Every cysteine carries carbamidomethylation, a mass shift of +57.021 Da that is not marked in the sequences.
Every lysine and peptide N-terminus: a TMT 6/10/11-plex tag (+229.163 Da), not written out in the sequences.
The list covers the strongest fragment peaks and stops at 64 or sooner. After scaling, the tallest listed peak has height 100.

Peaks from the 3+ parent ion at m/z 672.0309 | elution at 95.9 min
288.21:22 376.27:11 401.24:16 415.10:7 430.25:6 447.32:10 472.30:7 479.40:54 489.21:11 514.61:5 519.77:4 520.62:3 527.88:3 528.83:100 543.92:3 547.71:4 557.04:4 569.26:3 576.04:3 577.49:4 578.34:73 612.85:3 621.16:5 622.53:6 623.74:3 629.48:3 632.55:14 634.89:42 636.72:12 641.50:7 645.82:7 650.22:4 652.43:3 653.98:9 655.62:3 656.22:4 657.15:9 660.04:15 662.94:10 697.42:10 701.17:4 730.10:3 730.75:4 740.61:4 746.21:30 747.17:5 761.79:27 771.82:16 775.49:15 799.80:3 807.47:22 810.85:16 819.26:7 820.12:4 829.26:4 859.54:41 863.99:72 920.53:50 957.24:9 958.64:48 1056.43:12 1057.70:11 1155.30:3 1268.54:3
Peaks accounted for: {"y2 +IR": 288.21, "y3 +I": 401.24, "y5 +CA": 632.55, "y6 +N": 746.21, "y7 +I": 859.54, "y7(2+)": 430.25, "y8 +V": 958.64, "y9 +V": 1057.70, "y11(2+) +QQ": 657.15, "b2 +MQ": 489.21, "b4 +PD": 701.17, "b5 +Q": 829.26, "b6 +Q": 957.24, "b7 +V": 1056.43, "b7(2+)": 528.83, "b8(2+) +V": 578.34, "b9 +I": 1268.54, "b9(2+)": 634.89, "b11(2+) +NC": 771.82, "b12(2+) +A": 807.47, "b13(2+) +I": 863.99, "b14(2+) +I": 920.53, "b7-H2O(2+)": 519.77, "b6(2+) or y8(2+)": 479.40, "y6 13C": 747.17}
Likeliest peptide: MQPDQQVVINCAIIR
Match confidence: firm, 99%
Modifications: only the fixed ones
Elemental formula: C83[13C]4H149N24[15N]O25S2
Cleavages seen: 12 of 14
Species: Mus musculus
Order taken from the database: M1-Q2, P3-D4

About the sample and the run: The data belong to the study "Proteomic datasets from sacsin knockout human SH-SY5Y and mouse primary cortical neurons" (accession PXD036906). Derived from Mus musculus. The protein sample was treated with trypsin for digestion. How were the ions fragmented? By CID. The fragment scans are low resolution (about ±0.5 m/z).